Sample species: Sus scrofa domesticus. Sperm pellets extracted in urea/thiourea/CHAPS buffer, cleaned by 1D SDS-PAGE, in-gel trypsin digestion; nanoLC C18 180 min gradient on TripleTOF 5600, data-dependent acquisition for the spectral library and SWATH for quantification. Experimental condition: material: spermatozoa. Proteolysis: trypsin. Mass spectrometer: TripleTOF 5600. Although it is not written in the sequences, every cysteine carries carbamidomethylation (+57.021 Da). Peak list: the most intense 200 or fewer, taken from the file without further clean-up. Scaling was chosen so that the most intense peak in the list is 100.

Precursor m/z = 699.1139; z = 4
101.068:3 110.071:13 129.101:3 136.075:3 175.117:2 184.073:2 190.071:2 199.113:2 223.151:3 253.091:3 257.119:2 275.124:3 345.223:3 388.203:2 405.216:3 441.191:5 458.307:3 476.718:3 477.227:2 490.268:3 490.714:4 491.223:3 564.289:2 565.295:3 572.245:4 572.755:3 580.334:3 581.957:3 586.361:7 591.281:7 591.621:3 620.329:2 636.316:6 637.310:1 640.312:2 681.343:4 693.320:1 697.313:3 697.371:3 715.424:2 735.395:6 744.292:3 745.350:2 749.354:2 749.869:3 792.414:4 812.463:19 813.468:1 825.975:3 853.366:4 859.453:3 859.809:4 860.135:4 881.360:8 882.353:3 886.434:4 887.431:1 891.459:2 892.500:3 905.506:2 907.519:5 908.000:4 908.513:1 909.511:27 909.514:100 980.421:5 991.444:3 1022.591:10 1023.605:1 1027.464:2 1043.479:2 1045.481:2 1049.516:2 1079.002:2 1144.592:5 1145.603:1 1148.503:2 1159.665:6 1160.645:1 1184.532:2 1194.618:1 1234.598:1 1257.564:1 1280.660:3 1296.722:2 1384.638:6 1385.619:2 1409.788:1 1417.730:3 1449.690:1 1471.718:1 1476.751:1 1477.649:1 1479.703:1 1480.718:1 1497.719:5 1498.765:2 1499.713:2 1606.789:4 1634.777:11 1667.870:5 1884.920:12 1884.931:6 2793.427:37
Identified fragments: 175.117 (y1 +R), 345.223 (y3 +AV), 458.307 (y4 +L), 586.361 (y5 +Q), 715.424 (y6 +E), 812.463 (y7 +P), 909.514 (y8 +P), 1022.591 (y9 +L), 1159.665 (y10 +H), 580.334 (y10^2), 1296.722 (y11 +H), 1409.788 (y12 +L), 825.975 (y14^2 +LQ), 907.519 (y15^2 +Y), 859.453 (y22^3), 744.292 (b7), 881.360 (b8 +H), 441.191 (b8^2), 980.421 (b9 +V), 490.714 (b9^2), 572.245 (b10^2 +Y), 1384.638 (b12 +LQ), 1497.719 (b13 +L), 749.354 (b13^2), 1634.777 (b14 +H), 886.434 (b15^2 +H), 591.281 (b15^3), 1884.920 (b16 +L), 892.500 (y8-NH3), 1479.703 (b13-H2O), 853.366 (a8), 2793.427 (p), 253.091 (DH internal), 275.124 (HH internal), 405.216 (YLQ internal), 565.295 (PPEQL internal), 110.071 (H immonium), 136.075 (Y immonium), 591.621 (b15^3 isotope), 813.468 (y7 isotope), 1480.718 (b13-H2O isotope)
Putative peptide: GCGPEKDHVYLQLHHLPPEQLAVR 99%
PTMs: only the fixed ones | Monoisotopic mass: 2792.4181 Da | Backbone bonds with an ion: 16 of 23 | Observed mass: 2792.426 Da | Residues whose order the peaks leave open: G1-C2, G3-D7, L11-Q12, A22-V23